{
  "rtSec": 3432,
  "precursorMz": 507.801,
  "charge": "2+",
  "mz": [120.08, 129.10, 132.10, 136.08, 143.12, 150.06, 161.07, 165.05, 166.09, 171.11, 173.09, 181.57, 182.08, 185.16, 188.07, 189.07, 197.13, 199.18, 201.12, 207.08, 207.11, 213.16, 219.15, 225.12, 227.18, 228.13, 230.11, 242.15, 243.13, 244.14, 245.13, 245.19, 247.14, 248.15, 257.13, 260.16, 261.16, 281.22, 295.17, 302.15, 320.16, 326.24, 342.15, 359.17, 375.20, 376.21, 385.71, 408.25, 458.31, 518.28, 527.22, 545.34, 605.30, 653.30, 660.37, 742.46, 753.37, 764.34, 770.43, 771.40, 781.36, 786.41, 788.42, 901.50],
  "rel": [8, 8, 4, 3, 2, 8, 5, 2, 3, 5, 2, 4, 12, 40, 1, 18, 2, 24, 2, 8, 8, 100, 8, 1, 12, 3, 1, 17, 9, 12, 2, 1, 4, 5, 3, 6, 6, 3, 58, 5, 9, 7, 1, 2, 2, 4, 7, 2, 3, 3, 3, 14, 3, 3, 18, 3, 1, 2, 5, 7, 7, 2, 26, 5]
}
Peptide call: LLQDSGRIL [very high]
PTMs: none
Elemental formula: C44H79N13O14
Calculated mass: 1013.5869 Da
Matched intensity: 22%
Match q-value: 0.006
From protein: tRNA (34-2'-O)-methyltransferase regulator WDR6 (WDR6, Q9NNW5)
Location: 892-900
Taxon: Homo sapiens
Residues whose order the peaks leave open: G6-R7
Peak labels: 132.10: y1, 199.18: a2, 227.18: b2, 245.19: y2, 385.71: b7++, 458.31: y4, 545.34: y5, 660.37: y6, 771.40: y7-NH3, 788.42: y7, 901.50: y8

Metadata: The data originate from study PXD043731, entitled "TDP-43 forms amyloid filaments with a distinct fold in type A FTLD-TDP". The specimen is from Homo sapiens. Protease: chymotrypsin. Precursors were fragmented using HCD; instrument: Orbitrap Eclipse.